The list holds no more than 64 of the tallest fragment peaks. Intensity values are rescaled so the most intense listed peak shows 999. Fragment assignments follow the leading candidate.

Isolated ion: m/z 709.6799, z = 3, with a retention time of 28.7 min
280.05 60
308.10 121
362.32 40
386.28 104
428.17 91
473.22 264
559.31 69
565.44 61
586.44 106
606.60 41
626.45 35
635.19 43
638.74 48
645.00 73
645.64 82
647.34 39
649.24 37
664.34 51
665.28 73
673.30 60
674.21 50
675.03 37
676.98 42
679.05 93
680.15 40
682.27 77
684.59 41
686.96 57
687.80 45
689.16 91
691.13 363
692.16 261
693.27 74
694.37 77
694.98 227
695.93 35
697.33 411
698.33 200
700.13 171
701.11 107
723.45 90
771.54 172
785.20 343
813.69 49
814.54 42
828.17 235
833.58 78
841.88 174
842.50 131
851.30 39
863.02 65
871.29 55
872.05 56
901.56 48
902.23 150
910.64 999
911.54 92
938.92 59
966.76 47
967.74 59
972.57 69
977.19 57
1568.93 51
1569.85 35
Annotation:
386.28 → y3 +PNR
473.22 → y4 +S
586.44 → y5 +L
723.45 → y6 +H
362.32 → y6^2+
649.24 → y11^2+
1568.93 → y14 +PSS
785.20 → y14^2+
841.88 → y15^2+ +N
910.64 → y16^2+ +H
308.10 → b2 +(+57.02)-HL
559.31 → b4 +HN
565.44 → b10^2+
771.54 → b13^2+ +FQH
828.17 → b14^2+ +L
977.19 → b17^2+ +SPN
901.56 → y16-H2O^2+
1569.85 → y14 isotope
Candidate: (+57.02)-HLHNPSSGQNFQHLSPNR 80%; H(+57.02)LHNPSSGQNFQHLSPNR 5%; none of these 15%
Positional isomers that this scan does not fully resolve.
From protein: Ankyrin repeat domain-containing protein 55 (ANKRD55, Q3KP44)
Precursor neutral mass: 2126.018 Da

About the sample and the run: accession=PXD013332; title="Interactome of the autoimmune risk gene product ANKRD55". The sample originates from Homo sapiens. Sample details: strain: HEK293; material: cells; genotype: overexpression of FLAG-ANKRD55 isoform 001; extract: nuclear extract, FLAG immunoprecipitate; method: nanoLC-MS/MS, LTQ Orbitrap XL, DDA CID. Digestion was done with trypsin. Fragmented using CID. Fragment masses are of low resolution, good to about 0.5 m/z.